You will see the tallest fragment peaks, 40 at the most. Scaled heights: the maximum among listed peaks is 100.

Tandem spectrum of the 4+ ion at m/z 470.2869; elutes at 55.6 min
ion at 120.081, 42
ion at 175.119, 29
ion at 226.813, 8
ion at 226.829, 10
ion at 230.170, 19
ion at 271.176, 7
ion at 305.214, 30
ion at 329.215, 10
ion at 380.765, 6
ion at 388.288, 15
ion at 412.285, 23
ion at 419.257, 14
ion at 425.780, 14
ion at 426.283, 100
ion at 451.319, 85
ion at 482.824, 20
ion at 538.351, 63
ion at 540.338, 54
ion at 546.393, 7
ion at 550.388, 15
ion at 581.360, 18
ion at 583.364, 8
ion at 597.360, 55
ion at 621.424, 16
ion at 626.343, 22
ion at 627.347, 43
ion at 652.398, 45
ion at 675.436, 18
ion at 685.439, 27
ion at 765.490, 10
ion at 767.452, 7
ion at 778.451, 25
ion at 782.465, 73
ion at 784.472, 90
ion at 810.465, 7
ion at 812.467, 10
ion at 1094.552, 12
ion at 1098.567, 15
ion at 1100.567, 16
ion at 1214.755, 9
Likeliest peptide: (tmtpro)-NK(tmtpro)LDNFSK(tmtpro)
Confidence: 0.99
Calculated monoisotopic mass: 1877.1192 Da
Precursor mass error: -0.4 ppm
Share of listed intensity explained: 42%
Organism: Bdellovibrio bacteriovorus
Neutral mass: 1877.118 Da
Order taken from the database: none
What each peak is: 426.283 b2++; 451.319 y1+; 538.351 y2+; 597.360 b5++; 540.338 b4++; 120.081 imm. F; 305.214 intact tag; 482.824 b3++; 419.257 b1+

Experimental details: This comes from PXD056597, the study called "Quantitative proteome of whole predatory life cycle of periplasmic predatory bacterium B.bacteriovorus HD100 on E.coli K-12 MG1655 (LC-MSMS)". Biological source: Bdellovibrio bacteriovorus HD100. Sample conditions: strain: HD100 and K-12 MG1655; material: cell pellet; genotype: wild type; medium: Ca/HEPES buffer. The protein sample was treated with trypsin for digestion. Measurements were performed with Orbitrap Fusion Lumos as the instrument.